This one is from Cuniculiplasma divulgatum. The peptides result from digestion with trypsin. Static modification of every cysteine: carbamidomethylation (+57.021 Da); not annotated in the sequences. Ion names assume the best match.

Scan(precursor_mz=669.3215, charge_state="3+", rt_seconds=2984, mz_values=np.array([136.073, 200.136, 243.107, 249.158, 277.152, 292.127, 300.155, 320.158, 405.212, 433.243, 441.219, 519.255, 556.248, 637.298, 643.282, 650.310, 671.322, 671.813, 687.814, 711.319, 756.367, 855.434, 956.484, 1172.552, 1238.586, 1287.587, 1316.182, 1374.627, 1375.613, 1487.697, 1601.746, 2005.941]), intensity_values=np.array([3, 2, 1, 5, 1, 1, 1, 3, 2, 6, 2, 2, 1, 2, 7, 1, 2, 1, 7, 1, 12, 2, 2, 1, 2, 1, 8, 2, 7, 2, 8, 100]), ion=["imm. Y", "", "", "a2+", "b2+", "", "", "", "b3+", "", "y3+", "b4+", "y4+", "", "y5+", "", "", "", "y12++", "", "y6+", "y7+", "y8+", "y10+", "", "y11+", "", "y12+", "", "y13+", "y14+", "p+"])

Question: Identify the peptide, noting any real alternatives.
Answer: LYQNISDTDTVLSDEHR, 0.99

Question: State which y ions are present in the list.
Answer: y3, y4, y5, y6, y7, y8, y10, y11, y12, y13 and y14.

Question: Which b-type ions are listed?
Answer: b2, b3 and b4.

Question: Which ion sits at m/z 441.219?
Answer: m/z 441.219: y3+, the last 3 residues (EHR), charge 1+.

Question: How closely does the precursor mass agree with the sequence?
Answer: Taking 669.3202 as the calculated m/z, the error equals +1.9 ppm.